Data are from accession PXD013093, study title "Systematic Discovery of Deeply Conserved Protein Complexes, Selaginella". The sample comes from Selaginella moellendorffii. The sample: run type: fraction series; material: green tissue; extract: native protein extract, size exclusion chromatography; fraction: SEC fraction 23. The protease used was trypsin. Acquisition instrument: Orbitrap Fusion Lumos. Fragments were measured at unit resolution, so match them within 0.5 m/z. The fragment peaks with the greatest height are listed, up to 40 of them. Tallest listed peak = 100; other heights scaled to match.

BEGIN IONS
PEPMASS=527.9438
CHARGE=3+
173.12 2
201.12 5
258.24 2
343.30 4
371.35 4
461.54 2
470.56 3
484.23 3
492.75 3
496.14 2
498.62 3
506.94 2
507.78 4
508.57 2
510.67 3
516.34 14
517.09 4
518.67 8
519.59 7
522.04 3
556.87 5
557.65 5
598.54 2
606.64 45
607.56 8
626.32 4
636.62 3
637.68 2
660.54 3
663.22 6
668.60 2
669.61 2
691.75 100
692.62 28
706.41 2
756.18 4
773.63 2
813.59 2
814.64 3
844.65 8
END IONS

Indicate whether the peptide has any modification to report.
Yes. To report: oxidation on M12.

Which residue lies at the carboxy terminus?
Arginine, R.

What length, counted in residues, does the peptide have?
Peptide length = 14 residues.

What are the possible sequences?
  AEGIVQNIQLGM[Oxidation]HR 99%

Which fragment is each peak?
* 691.75 = y12²⁺
* 606.64 = y10²⁺
* 516.34 = y4
* 663.22 = y11²⁺
* 556.87 = y9²⁺
* 201.12 = b2
* 371.35 = b4
* 756.18 = y13²⁺
* 470.56 = b5
* 258.24 = b3